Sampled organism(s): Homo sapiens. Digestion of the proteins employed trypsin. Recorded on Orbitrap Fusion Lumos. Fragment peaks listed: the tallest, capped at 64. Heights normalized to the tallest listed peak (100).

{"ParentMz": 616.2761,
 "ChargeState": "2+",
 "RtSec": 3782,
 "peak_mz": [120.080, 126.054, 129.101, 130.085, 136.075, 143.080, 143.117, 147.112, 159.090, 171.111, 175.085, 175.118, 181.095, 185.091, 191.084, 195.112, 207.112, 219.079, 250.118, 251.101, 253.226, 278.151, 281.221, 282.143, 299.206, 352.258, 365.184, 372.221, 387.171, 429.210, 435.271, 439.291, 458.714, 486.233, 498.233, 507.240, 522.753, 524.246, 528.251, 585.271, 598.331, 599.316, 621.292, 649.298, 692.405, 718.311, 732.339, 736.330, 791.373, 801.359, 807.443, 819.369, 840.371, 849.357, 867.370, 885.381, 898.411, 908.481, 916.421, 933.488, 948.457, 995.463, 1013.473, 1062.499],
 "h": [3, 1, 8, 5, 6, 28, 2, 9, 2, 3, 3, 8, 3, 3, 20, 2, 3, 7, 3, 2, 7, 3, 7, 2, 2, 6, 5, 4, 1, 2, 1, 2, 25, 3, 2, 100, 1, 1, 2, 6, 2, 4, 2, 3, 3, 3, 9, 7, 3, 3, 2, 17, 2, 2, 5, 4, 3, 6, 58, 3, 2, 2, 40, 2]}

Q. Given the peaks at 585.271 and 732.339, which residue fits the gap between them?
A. That is a gap of 147.068, so it matches phenylalanine (F) (residue mass 147.068).

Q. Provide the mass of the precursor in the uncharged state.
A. (m/z − 1.00728) × 2 = 1230.538 Da.

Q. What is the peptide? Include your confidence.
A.
- SMPPSFGYSMK (99%)

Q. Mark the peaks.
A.
y1: 147.112
y2: 278.151
y3: 365.184
y4: 528.251
y5: 585.271
y6: 732.339
y7: 819.369
y8: 916.421
y8^2: 458.714
y9: 1013.473
y9^2: 507.240
b2: 219.079
b8: 867.370
y1-H2O: 129.101
y1-NH3: 130.085
y7-H2O: 801.359
y8-H2O: 898.411
y9-H2O: 995.463
y9-H2O^2: 498.233
b8-H2O: 849.357
a2: 191.084
internal-PS: 185.091
internal-PP: 195.112
internal-YS: 251.101
internal-PPS: 282.143
internal-PPSF: 429.210
internal-PPSFG: 486.233
internal-PPSFGY: 649.298
immonium F: 120.080
immonium Y: 136.075